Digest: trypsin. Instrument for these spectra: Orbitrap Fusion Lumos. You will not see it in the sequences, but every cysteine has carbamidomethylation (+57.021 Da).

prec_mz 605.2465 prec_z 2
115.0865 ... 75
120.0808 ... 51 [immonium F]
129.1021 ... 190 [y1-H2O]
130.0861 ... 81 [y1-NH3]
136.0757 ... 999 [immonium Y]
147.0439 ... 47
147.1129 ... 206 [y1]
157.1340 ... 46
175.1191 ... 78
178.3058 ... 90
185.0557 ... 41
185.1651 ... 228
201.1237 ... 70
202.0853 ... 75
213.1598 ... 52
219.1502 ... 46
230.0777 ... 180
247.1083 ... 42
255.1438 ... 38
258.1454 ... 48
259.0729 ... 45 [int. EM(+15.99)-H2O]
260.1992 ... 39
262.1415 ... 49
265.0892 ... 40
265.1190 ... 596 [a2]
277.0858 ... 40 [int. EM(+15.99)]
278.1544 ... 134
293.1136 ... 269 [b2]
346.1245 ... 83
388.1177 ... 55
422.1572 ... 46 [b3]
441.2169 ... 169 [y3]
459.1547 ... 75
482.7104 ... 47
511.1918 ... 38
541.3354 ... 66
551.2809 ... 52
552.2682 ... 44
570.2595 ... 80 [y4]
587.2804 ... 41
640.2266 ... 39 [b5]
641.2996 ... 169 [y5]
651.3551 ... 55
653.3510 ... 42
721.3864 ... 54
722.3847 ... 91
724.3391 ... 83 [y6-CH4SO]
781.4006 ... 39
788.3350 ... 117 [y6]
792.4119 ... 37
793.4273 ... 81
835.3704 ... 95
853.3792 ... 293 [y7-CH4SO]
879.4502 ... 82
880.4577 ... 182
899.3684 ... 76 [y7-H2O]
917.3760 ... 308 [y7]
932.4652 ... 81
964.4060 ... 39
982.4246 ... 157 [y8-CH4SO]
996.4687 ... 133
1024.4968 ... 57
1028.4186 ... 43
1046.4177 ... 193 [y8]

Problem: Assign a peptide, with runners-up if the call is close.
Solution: YEEM(+15.99)AEFM(+15.99)K 99%

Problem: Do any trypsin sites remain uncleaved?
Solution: Count: 0.

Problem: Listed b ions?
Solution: b2, b3 and b5.

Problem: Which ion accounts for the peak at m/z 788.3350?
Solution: The signal at m/z 788.3350 is annotated y6: the last 6 residues (MAEFMK), charge 1+.